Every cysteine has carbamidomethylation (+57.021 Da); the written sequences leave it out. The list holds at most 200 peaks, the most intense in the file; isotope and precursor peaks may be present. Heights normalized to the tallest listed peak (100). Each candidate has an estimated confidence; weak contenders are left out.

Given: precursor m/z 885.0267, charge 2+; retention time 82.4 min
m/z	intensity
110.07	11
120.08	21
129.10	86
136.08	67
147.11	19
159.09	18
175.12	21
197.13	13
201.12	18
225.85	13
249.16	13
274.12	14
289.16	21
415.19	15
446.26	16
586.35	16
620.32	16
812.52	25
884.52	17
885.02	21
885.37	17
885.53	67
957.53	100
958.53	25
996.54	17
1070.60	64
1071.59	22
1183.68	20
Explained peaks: 147.11 y1 +K; 446.26 y4 +IAD; 957.53 y9; 1070.60 y10 +L; 1183.68 y11 +L; 586.35 b6; 812.52 b8 +LL; 129.10 y1-18; 885.02 parent(2+); 201.12 internal SL; 958.53 y9 iso1
Best candidate: TKGVSLLLPTDVVIADK
Posterior probability: 0.90
Modified residues: none
Molecular formula: C80H141N19O25
Monoisotopic mass: 1768.0346 Da
Matched intensity: 52%
Bond coverage: 5 of 16
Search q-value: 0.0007
Species: Solanum lycopersicum
Neutral mass: 1768.039 Da
Residues the ladder does not order: T1-L6, P9-V13, I14-D16

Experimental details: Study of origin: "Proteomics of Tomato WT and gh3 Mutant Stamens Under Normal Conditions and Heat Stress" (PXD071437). The sample derives from Solanum lycopersicum. The sample: strain: Micro-Tom; material: stamens from 10 mm floral buds. For digestion, trypsin was used. MS/MS acquired on Q Exactive.